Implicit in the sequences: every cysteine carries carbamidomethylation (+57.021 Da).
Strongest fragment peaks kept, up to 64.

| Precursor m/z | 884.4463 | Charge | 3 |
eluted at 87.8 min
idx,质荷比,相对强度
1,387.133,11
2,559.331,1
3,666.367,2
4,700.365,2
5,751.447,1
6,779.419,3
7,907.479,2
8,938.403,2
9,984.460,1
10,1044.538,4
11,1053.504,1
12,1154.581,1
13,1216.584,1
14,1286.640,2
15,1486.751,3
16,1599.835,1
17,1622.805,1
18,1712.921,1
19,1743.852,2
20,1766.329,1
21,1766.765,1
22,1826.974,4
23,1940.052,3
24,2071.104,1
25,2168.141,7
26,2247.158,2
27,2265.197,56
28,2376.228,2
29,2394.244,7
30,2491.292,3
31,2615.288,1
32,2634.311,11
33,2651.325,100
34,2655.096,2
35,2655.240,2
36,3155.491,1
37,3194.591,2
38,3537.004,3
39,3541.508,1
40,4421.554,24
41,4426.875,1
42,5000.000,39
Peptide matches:
* CPEPPMLNLISIGGQHQGVFGFPR, 0.99
Modifications: only the fixed ones
Formula: C119H183N33O32S2
Theoretical neutral mass: 2650.3148 Da
Precursor mass error: +0.8 ppm
Explained intensity: 68%
Cleavages seen: 15 of 23
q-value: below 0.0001
Measured neutral mass: 2650.317 Da
Order not shown by the fragments: G13-Q15, G18-R24
Peak identities:
387.133,b3
666.367,int(PPMLNL)
700.365,y13++
779.419,y7
907.479,y8
1044.538,y9
1286.640,y12
1486.751,y14
1599.835,y15
1712.921,y16
1826.974,y17
1940.052,y18
2071.104,y19
2168.141,y20
2265.197,y21
2376.228,y22-H2O
2394.244,y22
2491.292,y23
2651.325,p

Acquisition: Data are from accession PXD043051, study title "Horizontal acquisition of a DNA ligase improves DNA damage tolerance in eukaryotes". Species sampled: Adineta vaga. Conditions of this sample: material: whole animal soluble protein extract. Peptides were generated by digestion with trypsin. The peptides were measured on timsTOF Pro.